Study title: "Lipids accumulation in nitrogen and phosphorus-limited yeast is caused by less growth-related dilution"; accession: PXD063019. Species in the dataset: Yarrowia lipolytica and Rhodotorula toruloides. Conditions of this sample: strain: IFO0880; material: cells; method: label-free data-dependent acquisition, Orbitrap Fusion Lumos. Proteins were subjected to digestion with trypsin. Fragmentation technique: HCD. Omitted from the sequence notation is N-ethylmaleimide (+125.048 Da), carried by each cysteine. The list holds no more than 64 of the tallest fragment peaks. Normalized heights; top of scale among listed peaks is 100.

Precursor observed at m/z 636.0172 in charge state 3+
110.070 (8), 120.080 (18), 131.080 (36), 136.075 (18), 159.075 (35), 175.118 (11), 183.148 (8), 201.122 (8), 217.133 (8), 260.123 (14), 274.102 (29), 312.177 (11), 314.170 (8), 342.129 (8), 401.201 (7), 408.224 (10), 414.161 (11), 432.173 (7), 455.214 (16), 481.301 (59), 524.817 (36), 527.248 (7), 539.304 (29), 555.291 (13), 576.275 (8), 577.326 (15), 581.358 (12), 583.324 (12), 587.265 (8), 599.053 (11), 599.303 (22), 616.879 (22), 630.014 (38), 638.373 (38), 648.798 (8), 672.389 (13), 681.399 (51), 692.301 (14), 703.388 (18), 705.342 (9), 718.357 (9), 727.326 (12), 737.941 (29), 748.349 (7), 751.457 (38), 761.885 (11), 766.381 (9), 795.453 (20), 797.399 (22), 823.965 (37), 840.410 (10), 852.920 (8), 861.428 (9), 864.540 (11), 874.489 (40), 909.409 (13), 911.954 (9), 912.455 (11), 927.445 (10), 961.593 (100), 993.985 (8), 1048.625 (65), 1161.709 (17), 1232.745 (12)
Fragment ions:
m/z 175.118: y1
m/z 312.177: y2
m/z 539.304: y4
m/z 638.373: y5
m/z 751.457: y6
m/z 864.540: y7
m/z 961.593: y8
m/z 481.301: y8^2+
m/z 1048.625: y9
m/z 524.817: y9^2+
m/z 1161.709: y10
m/z 581.358: y10^2+
m/z 1232.745: y11
m/z 616.879: y11^2+
m/z 681.399: y12^2+
m/z 737.941: y13^2+
m/z 795.453: y14^2+
m/z 823.965: y15^2+
m/z 874.489: y16^2+
m/z 583.324: y16^3+
m/z 159.075: b2
m/z 260.123: b3
m/z 432.173: b5
m/z 672.389: y12-H2O^2+
m/z 414.161: b5-H2O
m/z 527.248: b6-H2O
m/z 727.326: b8-H2O
m/z 840.410: b9-H2O
m/z 927.445: b10-H2O
m/z 131.080: a2
m/z 630.014: precursor-H2O^3+
m/z 201.122: internal-LS
m/z 274.102: internal-TGD
m/z 314.170: internal-IEA
m/z 401.201: internal-EALS
m/z 110.070: imm H
Suggested sequence: SATGDIEALSPILVNIHR
Estimated confidence: very high
Molecular formula: C83H140N24O27; Monoisotopic mass: 1905.0320 Da; Share of listed intensity explained: 74%; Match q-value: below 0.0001; Observed mass: 1905.030 Da; Peptide ends: one end was not made by the enzyme; Order not fixed by the main ion series: S1-A2, N15-I16